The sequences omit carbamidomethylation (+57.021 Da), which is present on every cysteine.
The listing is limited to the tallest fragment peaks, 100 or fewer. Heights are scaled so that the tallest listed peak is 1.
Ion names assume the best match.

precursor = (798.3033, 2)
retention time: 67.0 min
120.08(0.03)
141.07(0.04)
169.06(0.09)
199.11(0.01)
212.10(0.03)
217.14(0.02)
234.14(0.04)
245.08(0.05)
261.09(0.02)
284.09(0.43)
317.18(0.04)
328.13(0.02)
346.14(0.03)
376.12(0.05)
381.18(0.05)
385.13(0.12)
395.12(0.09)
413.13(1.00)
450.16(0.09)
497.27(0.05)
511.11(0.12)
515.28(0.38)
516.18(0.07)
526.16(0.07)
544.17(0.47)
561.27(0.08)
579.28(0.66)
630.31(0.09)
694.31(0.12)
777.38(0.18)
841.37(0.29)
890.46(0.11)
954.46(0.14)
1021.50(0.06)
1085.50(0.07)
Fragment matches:
234.14: y(2) +SK
381.18: y(3) +M(+15.99)
579.28: y(5) +PT
694.31: y(6) +D
841.37: y(7) +F
954.46: y(8) +I
1085.50: y(9) +M
511.11: b(4)
317.18: y(3)-CH4SO
515.28: y(5)-CH4SO
561.27: y(5)-H2O
630.31: y(6)-CH4SO
777.38: y(7)-CH4SO
890.46: y(8)-CH4SO
1021.50: y(9)-CH4SO
169.06: b(2)-H3PO4
284.09: b(3)-H3PO4
413.13: b(4)-H3PO4
544.17: b(5)-H3PO4
199.11: int PT
245.08: int DE
261.09: int EM
328.13: int PTM(+15.99)-H2O
346.14: int PTM(+15.99)
376.12: int DEM
120.08: imm(F)
Rank 1: (+42.01)-S(+79.97)GDEMIFDPTM(+15.99)SK
P(correct): 99%
PTMs: acetylation on the N-terminus, phosphorylation on S1 and oxidation on M11
Calculated monoisotopic mass: 1594.5932 Da
Precursor mass error: -0.7 ppm
Matched intensity: 89%
Bonds covered: 7 of 12
Protein match: Eukaryotic translation initiation factor 2 subunit 2 (EIF2S2, P20042)
Observed mass: 1594.592 Da

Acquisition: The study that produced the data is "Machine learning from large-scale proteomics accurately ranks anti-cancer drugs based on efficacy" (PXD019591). The sample was prepared from Homo sapiens. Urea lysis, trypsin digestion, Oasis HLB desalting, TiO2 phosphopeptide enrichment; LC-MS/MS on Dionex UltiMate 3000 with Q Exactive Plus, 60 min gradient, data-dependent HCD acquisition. The sample: material: cancer cell line. Peptides were generated by digestion with trypsin. Spectrometer: Q Exactive Plus.